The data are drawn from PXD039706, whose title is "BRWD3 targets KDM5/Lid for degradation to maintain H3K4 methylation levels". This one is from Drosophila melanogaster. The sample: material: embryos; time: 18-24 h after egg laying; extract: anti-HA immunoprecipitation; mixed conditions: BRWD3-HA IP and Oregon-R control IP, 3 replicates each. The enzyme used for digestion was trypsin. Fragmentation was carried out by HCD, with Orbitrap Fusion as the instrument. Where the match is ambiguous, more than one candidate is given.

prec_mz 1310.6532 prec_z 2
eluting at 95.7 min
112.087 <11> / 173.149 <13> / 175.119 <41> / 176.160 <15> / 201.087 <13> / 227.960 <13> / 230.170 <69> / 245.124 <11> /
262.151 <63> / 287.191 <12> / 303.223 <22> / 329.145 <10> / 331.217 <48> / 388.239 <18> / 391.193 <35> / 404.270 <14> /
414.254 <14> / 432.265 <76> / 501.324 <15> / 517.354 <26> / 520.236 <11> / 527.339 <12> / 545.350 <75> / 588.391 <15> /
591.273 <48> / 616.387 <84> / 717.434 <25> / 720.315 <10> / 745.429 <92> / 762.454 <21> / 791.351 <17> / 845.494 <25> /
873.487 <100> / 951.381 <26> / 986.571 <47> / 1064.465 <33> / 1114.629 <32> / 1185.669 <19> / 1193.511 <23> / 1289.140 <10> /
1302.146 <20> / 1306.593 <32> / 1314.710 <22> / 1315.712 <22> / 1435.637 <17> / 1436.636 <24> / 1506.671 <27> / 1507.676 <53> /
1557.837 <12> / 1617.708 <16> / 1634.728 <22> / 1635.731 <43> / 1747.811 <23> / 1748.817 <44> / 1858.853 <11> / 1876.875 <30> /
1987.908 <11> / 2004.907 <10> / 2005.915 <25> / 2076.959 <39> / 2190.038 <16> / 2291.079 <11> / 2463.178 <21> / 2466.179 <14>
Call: [TMT6plex]-TTLAEQLQAEIELC[Carbamidomethyl]AEAEESR
Est. probability: 99%
Also possible: nothing close
Mass error: +0.7 ppm | Matched intensity: 81% | Order not fixed by the main ion series: none
Fragment matches: 112.09 Imm-R-NH3, 175.12 y1, 201.09 int(AE), 230.17 intact tag, 245.12 y2-NH3, 262.15 y2, 303.22 a1, 329.15 int(AEQ), 331.22 b1, 391.19 y3, 404.27 a2, 414.25 b2-H2O, 432.27 b2, 517.35 a3, 520.24 y4, 527.34 b3-H2O, 545.35 b3, 588.39 a4, 591.27 y5, 616.39 b4, 717.43 a5, 720.32 y6, 745.43 b5, 791.35 y7, 845.49 a6, 873.49 b6, 951.38 y8, 986.57 b7, 1064.47 y9, 1114.63 b8, 1185.67 b9, 1193.51 y10, 1302.15 precursor-NH3²⁺, 1306.59 y11, 1314.71 b10, 1315.71 b10+i, 1435.64 y12, 1436.64 y12+i, 1506.67 y13, 1617.71 y14-NH3, 1634.73 y14, 1635.73 y14+i, 1747.81 y15, 1748.82 y15+i, 1858.85 y16-NH3, 2004.91 y17